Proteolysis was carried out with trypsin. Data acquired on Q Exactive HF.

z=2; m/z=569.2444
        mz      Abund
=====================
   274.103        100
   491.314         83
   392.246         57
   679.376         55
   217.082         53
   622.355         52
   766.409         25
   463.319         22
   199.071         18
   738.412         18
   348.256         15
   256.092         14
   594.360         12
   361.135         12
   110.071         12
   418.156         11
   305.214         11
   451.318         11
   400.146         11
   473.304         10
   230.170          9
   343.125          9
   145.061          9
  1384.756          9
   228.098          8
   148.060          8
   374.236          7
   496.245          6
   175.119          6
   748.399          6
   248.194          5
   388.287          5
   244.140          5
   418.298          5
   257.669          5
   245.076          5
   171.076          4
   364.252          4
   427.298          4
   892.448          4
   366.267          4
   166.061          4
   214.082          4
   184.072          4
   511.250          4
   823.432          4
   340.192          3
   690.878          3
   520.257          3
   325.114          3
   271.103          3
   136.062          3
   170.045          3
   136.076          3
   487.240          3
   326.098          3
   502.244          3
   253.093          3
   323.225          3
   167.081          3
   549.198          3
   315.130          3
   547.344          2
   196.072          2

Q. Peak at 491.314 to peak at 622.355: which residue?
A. The gap equals 131.041 and corresponds to methionine (M), which has a residue mass of 131.040.

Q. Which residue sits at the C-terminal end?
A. Glutamate, i.e. E.

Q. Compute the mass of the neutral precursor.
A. (m/z − 1.00728) × 2 = 1136.474 Da.

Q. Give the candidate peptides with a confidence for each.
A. (tmtpro)-SVMGSGS(ph)E
P(correct): 99%

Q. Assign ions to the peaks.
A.
274.103 → y3-H3PO4
491.314 → b2
392.246 → b1
679.376 → b4
217.082 → y2-H3PO4
622.355 → b3
766.409 → b5
463.319 → a2
738.412 → a5
594.360 → a3
361.135 → y4-H3PO4
418.156 → y5-H3PO4
305.214 → tag ion
473.304 → b2-H2O
145.061 → int. GS
148.060 → y1
748.399 → b5-H2O
364.252 → a1
892.448 → b7-H3PO4
823.432 → b6
520.257 → precursor-H3PO4(2+)
549.198 → y6-H3PO4

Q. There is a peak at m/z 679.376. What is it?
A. m/z 679.376 is identified as b4, representing the first 4 residues (SVMG), charge 1+.